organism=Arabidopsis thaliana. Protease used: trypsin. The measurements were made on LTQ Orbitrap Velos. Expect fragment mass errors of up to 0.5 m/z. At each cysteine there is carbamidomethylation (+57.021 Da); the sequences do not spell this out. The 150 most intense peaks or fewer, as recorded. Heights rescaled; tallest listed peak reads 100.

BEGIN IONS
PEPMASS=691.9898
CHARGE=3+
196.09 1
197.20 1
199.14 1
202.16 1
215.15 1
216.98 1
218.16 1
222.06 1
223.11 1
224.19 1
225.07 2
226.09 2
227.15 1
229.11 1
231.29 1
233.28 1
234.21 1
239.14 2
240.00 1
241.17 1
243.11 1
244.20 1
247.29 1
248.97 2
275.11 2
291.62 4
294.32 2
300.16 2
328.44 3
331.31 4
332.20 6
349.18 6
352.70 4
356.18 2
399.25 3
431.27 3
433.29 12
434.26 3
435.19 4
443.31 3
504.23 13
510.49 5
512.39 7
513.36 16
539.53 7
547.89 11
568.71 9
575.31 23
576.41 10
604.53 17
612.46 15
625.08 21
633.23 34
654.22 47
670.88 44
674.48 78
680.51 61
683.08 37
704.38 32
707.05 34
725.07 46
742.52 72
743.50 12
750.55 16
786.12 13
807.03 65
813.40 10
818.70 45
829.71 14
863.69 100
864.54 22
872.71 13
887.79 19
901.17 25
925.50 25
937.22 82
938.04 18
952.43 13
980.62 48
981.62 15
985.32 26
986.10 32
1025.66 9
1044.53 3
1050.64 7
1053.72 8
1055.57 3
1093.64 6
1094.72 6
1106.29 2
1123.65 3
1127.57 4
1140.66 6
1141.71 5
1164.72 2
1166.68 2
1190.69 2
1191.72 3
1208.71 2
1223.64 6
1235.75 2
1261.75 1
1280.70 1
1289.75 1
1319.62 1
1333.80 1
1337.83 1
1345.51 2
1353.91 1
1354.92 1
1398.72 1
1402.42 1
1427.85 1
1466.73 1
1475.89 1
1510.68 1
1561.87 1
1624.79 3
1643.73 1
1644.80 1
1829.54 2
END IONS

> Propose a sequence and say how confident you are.
NSM(ox)LEAFEREFEAATNAK (0.99)

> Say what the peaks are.
332.20 = y3, 349.18 = b3, 352.70 = y7 2+, 433.29 = y4, 504.23 = y5, 547.89 = b9 2+, 568.71 = y10 2+, 575.31 = y6, 576.41 = y6 M+1, 612.46 = b10 2+, 625.08 = y16 3+ or y11-NH3 2+, 633.23 = y11 2+, 654.22 = y17 3+, 704.38 = y7, 707.05 = y12 2+, 742.52 = y13 2+, 750.55 = b12 2+, 786.12 = b13 2+, 807.03 = y14 2+, 863.69 = y15 2+, 937.22 = y16 2+, 980.62 = y17 2+ or y9, 1094.72 = b9, 1223.64 = b10, 1624.79 = b14-NH3

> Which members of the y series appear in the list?
y3, y4, y5, y6, y7, y10, y11, y12, y13, y14, y15, y16 and y17.

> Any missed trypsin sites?
1, namely after R9.

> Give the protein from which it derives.
TSA1-like protein (NAI2, Q9LSB4), residues 450 to 467 (shared; other genes: 2).